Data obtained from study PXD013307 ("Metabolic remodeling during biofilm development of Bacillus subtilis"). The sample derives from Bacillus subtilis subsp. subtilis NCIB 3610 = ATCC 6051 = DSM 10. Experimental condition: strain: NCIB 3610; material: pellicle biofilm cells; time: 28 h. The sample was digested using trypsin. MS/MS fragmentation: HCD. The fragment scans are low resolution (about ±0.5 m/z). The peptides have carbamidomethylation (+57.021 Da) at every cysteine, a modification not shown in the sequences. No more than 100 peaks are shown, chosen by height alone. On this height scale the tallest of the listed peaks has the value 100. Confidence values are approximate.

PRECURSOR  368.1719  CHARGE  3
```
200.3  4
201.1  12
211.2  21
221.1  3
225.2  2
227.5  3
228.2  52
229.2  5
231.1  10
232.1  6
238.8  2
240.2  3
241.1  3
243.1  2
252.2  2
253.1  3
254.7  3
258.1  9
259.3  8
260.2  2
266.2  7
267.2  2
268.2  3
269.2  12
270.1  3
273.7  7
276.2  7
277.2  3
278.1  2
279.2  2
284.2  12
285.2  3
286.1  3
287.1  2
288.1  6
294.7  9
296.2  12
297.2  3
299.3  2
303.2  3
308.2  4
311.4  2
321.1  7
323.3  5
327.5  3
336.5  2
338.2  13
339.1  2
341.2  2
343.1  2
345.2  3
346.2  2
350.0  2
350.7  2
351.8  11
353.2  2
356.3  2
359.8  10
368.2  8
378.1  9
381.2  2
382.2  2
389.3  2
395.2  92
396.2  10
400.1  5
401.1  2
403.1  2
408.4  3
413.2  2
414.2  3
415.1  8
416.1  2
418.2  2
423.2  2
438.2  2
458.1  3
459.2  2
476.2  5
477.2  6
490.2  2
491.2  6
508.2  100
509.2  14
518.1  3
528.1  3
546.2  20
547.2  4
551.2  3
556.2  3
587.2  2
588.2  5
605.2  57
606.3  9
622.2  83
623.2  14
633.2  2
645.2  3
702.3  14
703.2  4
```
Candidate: DGDIGVMMHK
ID confidence: 90%
Molecular formula: C45H75N13O15S2; Monoisotopic mass: 1101.4947 Da; Error: -0.8 ppm; Share of listed intensity explained: 10%; Bond coverage: 6 of 9; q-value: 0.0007; Species: Bacillus subtilis
Peak annotations: [(284.2, "y2+"), (288.1, "b3+"), (351.8, "y6++"), (415.1, "y3+"), (416.1, "y3+ isotope"), (458.1, "b5+"), (546.2, "y4+"), (547.2, "y4+ isotope"), (702.3, "y6+"), (703.2, "y6+ isotope")]